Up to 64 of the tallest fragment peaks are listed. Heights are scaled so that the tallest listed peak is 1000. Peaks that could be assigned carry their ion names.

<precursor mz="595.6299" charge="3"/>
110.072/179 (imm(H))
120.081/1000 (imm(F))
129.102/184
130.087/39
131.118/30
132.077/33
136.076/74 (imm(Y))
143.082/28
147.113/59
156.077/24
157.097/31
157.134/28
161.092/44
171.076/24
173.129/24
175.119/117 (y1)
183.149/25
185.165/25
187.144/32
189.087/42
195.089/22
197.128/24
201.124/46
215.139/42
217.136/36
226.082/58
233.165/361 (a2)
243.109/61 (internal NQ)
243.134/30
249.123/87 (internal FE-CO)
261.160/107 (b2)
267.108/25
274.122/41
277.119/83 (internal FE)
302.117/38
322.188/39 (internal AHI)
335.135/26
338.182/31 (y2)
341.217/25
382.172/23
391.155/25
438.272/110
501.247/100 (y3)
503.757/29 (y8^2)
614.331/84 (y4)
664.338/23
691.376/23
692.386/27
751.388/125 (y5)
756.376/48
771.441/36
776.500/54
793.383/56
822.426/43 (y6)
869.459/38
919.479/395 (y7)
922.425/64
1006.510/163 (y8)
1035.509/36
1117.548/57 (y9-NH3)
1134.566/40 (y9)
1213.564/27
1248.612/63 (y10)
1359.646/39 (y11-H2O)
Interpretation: FLFENQSPAHIYYR, very high
Formula: C85H117N21O22
Calculated monoisotopic mass: 1783.8682 Da
Error: -0.2 ppm
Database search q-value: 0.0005
Taxon: Spodoptera frugiperda
Stretches of unproven order: F1-L2, F3-E4

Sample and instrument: Organisms in this study: Spodoptera frugiperda and Trichoplusia ni. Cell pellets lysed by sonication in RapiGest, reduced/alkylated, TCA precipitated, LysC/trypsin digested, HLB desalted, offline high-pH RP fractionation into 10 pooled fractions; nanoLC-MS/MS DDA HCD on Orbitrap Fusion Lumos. Recorded for this sample: strain: Sf21; material: cells; extract: tryptic peptides, high pH reversed-phase prefractionated; method: MaxQuant Andromeda peak list, HCD FTMS. Digestion: trypsin. Where isotope peaks gave a fragment's charge, it was converted to its singly charged m/z.